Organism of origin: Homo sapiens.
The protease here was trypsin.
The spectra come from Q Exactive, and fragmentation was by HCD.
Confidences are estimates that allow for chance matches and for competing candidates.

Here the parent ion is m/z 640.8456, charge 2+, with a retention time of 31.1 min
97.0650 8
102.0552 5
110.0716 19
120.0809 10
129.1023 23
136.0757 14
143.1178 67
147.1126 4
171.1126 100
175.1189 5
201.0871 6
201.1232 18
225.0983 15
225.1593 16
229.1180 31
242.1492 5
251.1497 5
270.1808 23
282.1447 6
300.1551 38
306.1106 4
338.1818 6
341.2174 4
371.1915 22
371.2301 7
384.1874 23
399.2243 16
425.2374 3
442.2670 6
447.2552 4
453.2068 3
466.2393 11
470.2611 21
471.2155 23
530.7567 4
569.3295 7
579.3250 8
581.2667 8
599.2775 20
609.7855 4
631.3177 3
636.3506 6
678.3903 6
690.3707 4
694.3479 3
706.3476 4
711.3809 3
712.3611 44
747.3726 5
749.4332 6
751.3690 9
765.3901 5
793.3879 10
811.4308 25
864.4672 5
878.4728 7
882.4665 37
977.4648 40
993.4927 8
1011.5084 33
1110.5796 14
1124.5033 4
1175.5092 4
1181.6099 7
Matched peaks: 384.1874 y3 +HLD; 471.2155 y4 +S; 599.2775 y5 +Q; 712.3611 y6 +I; 811.4308 y7 +V; 882.4665 y8 +A; 1011.5084 y9 +E; 1110.5796 y10 +V; 1181.6099 y11 +A; 171.1126 b2 +VA; 270.1808 b3 +V; 399.2243 b4 +E; 470.2611 b5 +A; 569.3295 b6 +V; 229.1180 y2-H2O; 453.2068 y4-H2O; 581.2667 y5-H2O; 694.3479 y6-H2O; 993.4927 y9-H2O; 143.1178 a2; 371.2301 a4; 442.2670 a5; 201.0871 int(EA); 225.0983 int(SH); 242.1492 int(IQ); 251.1497 int(HL); 282.1447 int(AVE-H2O); 300.1551 int(AVE); 338.1818 int(SHL); 341.2174 int(VIQ); 371.1915 int(AVEA); 466.2393 int(IQSH); 102.0552 Imm-E; 110.0716 Imm-H
Call: VAVEAVIQSHLD - 99%
Monoisotopic mass: 1279.6772 Da; Intensity explained: 73%; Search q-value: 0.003; Protein match: Partner and localizer of BRCA2 (PALB2, Q86YC2); Species: Homo sapiens; Cleavage: one end was not made by the enzyme